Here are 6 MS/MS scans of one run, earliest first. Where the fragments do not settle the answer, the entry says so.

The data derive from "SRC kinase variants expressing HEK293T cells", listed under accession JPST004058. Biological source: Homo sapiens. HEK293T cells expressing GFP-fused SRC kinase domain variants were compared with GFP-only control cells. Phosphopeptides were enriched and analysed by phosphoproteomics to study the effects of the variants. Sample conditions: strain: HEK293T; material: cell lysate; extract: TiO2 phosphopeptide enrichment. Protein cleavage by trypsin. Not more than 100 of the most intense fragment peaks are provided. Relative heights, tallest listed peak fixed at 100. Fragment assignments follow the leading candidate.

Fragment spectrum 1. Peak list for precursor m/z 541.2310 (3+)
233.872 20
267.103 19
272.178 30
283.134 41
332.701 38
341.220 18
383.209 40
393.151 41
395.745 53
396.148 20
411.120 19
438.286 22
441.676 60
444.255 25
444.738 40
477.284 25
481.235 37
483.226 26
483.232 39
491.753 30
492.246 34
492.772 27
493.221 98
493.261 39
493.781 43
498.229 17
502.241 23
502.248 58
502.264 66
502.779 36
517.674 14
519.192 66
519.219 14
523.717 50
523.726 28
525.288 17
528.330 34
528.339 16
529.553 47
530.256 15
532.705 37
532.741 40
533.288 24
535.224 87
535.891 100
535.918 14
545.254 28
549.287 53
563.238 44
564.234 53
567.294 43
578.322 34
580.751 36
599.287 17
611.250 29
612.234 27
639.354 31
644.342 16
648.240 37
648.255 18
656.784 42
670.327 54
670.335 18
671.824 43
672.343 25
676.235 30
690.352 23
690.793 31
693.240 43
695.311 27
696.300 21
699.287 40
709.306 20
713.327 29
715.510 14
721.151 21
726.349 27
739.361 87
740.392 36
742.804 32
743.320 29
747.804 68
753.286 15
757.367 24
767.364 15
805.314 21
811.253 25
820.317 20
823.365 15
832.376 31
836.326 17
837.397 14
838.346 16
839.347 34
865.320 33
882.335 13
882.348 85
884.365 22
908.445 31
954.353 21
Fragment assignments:
- y3 +TY[+79.9663]R, 519.192
- y4 +E, 648.240
- y5²⁺ +H, 393.151
- y6 +P, 882.348
- y6²⁺, 441.676
- y8²⁺ +DK, 563.238
- y11²⁺ +SGQ, 699.287
- y12²⁺ +S, 742.804
- b6, 612.234
- y6-NH3, 865.320
- precursor-H2O³⁺, 535.224
Best candidate: HSSGQDKPHETY[+79.9663]R
Match probability: 99%
Modifications: phosphorylation on Y12
Intensity explained: 16%
Order taken from the database: S3-Q5, T11-R13

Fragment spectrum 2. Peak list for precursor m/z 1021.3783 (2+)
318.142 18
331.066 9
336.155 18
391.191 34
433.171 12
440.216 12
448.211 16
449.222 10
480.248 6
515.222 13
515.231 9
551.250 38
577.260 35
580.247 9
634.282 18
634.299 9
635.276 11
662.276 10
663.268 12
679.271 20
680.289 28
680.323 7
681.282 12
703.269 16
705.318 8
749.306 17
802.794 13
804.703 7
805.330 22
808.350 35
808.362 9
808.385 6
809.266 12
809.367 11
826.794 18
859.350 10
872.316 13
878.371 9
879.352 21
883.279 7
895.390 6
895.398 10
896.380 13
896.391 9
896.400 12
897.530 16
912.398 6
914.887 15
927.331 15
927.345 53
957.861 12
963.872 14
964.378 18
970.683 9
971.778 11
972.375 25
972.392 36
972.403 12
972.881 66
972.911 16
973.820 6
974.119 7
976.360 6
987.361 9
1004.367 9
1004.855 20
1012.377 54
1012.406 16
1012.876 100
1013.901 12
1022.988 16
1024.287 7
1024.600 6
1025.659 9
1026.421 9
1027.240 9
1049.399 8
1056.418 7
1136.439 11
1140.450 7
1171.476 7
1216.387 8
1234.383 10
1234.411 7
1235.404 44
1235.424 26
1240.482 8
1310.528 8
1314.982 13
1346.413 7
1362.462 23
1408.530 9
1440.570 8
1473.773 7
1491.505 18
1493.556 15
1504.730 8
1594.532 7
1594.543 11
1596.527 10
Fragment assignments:
- y3 +SER, 391.191
- y4 +G, 448.211
- y5 +E, 577.260
- y6 +G, 634.282
- y7 +A, 705.318
- y8 +S[+79.9663], 872.316
- y11 +SC[+57.0215]D, 1234.411
- y12 +Q, 1362.462
- y13 +E, 1491.505
- y16²⁺ +FSQ, 927.331
- b3 +TSF, 336.155
- b5 +SQ, 551.250
- b6 +E, 680.289
- b7 +Q, 808.350
- b8 +S, 895.390
- b14, 1594.532
- y10-H3PO4, 1049.399
- y11-H3PO4, 1136.439
- y11-H2O, 1216.387
- b3-H2O, 318.142
- b6-H2O, 662.276
- b6-NH3, 663.268
- precursor-H3PO4²⁺, 972.392
- precursor-H2O²⁺, 1012.377
- precursor-NH3²⁺, 1012.876
Best candidate: TSFSQEQSC[+57.0215]DS[+79.9663]AGEGSER
Match probability: 99%
Modifications: carbamidomethylation on C9 and phosphorylation on S11
Intensity explained: 37%
Order taken from the database: T1-S2, S4-Q5, C9-D10, S16-R18

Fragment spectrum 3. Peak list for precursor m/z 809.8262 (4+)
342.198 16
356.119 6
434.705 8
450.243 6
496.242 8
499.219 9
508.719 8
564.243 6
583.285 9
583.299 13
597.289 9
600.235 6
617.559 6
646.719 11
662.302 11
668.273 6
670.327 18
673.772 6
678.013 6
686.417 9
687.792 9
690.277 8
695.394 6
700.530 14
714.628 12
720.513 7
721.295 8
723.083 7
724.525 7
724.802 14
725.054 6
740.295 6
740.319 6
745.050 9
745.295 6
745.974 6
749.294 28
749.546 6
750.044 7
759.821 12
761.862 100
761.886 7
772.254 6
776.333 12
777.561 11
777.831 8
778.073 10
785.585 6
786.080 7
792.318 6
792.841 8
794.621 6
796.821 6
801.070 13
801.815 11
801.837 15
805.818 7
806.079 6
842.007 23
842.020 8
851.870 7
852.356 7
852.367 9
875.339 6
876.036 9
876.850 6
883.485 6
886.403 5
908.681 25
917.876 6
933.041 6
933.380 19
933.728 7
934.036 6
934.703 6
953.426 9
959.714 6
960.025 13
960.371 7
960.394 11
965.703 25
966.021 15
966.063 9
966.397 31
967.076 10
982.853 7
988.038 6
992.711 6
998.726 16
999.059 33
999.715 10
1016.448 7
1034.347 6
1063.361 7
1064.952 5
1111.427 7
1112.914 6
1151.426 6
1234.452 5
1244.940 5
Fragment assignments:
- y5, 583.299
- y6 +S, 670.327
- y8 +DT, 886.403
- y12²⁺, 687.792
- y14²⁺ +GS, 759.821
- y16²⁺ +PS, 851.870
- y27³⁺, 965.703
- y27⁴⁺, 724.525
- y28³⁺ +V, 998.726
- y28⁴⁺, 749.294
- y29⁴⁺ +L, 777.561
- b3 +ELV, 342.198
- b21²⁺, 1111.427
- y8-H2O²⁺, 434.705
- y9-H2O²⁺, 499.219
- y10-NH3²⁺, 564.243
- b5-H2O, 496.242
- b6-H2O, 597.289
- y28⁴⁺+i, 749.546
- y16²⁺+i, 852.367
- y28³⁺+i, 999.059
Best candidate: ELVGDTGS[+79.9663]QEGDHEPSGSETEEDTSSSPHR
Match probability: 50%
Not ruled out: ELVGDTGSQEGDHEPS[+79.9663]GSETEEDTSSSPHR [20%]; ELVGDT[+79.9663]GSQEGDHEPSGSETEEDTSSSPHR [15%]
The doubt is over which residue is modified.

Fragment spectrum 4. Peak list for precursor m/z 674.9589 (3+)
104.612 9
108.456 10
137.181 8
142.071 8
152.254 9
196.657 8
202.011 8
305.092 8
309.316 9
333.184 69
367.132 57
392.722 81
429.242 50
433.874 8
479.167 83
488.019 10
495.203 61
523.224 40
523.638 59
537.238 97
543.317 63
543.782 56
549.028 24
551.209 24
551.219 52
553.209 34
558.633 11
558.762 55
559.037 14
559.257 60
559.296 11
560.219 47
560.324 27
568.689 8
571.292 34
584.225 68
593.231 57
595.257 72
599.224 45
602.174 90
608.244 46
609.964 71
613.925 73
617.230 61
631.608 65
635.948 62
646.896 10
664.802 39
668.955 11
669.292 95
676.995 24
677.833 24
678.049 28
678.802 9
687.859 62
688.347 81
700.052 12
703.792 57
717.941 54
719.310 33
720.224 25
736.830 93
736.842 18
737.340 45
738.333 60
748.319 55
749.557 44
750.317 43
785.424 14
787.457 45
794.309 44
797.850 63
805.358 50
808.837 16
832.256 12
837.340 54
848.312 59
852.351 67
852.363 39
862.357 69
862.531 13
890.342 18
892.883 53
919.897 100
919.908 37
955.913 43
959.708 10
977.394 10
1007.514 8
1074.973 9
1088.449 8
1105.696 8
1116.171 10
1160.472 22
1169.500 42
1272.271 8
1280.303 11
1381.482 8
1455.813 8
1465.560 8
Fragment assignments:
- y3 +ASR, 333.184
- y5 +PL, 543.317
- y9²⁺, 558.762
- y11²⁺ +PD, 664.802
- y13²⁺ +GS, 736.830
- y14²⁺ +H, 805.358
- y17²⁺ +GGD, 919.897
- b6, 551.219
- b7 +G, 608.244
- y4-NH3, 429.242
- b16-NH3²⁺, 837.340
- a6, 523.224
- precursor-H2O³⁺, 668.955
- GGDH internal, 367.132
- Y[+79.9663]RSP internal, 584.225
Best candidate: [+42.0106]-AAGGDHGSPDSY[+79.9663]RSPLASR
Match probability: 90%
Modifications: acetylation on the N-terminus and phosphorylation on Y12
Intensity explained: 22%
Order taken from the database: A1-A2, G3-D5, P9-D10, S11-S14, P15-L16, A17-R19

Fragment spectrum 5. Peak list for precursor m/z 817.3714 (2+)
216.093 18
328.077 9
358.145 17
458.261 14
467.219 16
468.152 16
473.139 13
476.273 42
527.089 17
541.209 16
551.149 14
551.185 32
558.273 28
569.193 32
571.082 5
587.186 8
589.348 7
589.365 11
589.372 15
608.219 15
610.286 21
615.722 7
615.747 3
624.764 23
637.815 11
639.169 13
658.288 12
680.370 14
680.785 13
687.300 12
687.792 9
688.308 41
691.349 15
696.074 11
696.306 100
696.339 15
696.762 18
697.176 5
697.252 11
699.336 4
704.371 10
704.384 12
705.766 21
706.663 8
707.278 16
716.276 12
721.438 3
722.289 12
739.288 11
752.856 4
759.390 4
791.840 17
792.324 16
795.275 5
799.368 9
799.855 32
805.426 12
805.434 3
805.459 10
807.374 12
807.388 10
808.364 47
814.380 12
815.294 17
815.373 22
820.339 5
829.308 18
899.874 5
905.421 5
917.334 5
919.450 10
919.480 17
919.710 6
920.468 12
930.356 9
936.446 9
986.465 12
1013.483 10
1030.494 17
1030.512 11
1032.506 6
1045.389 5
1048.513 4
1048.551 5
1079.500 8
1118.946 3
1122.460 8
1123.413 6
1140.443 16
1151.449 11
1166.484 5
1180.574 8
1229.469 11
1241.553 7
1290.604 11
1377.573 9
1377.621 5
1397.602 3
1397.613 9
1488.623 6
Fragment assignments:
- y4, 476.273
- y5 +L, 589.348
- y6 +D, 704.384
- y7 +T, 805.434
- y8 +N, 919.480
- y11²⁺ +TY[+79.9663]Q, 696.306
- y12²⁺ +L, 752.856
- b6, 829.308
- b7 +T, 930.356
- b8 +D, 1045.389
- y4-H2O, 458.261
- y9-NH3, 1030.512
- y11-H2O²⁺, 687.300
- y11-NH3²⁺, 687.792
- b4-H2O, 569.193
- b5-H2O, 697.252
- b9-H2O, 1140.443
- precursor-H2O²⁺, 808.364
- TY[+79.9663]QN internal, 587.186
Best candidate: ELTY[+79.9663]QNTDLSEIK
Match probability: 98%
Modifications: phosphorylation on Y4
Intensity explained: 28%
Order taken from the database: T3-Q5, S10-K13

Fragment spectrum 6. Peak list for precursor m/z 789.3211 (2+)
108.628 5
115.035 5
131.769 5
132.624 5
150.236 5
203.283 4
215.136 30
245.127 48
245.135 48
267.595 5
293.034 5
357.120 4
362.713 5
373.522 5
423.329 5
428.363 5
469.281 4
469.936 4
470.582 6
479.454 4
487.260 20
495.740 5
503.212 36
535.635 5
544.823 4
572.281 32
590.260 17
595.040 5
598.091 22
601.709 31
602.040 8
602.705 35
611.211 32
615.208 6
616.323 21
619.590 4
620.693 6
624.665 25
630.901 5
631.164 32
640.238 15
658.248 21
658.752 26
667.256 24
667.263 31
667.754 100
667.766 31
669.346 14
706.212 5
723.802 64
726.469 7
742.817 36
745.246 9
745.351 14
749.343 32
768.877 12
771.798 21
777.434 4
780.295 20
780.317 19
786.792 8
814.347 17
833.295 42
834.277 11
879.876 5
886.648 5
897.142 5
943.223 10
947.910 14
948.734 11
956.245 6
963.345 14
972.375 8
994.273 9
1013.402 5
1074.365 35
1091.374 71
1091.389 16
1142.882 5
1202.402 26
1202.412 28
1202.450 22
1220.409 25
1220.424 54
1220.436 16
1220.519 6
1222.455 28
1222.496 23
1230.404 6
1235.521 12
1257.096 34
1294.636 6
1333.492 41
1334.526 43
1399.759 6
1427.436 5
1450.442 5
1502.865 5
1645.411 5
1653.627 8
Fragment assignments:
- y4, 590.260
- y5 +Y[+79.9663], 833.295
- y7 +EE, 1091.374
- y8 +E, 1220.409
- y9 +L, 1333.492
- y9²⁺, 667.256
- y10²⁺ +L, 723.802
- b2 +ML, 245.135
- b4 +LE, 487.260
- b6 +EE, 745.351
- y7-NH3, 1074.365
- y8-H2O, 1202.402
- y8-H2O²⁺, 601.709
- y9-H2O²⁺, 658.248
- y9-NH3²⁺, 658.752
- precursor-H2O²⁺, 780.317
- EEEY[+79.9663] internal, 631.164
Best candidate: MLLEEEY[+79.9663]Y[+79.9663]LSK
Match probability: 90%
Modifications: phosphorylation on Y7 and phosphorylation on Y8
Intensity explained: 31%
Order taken from the database: Y8-K11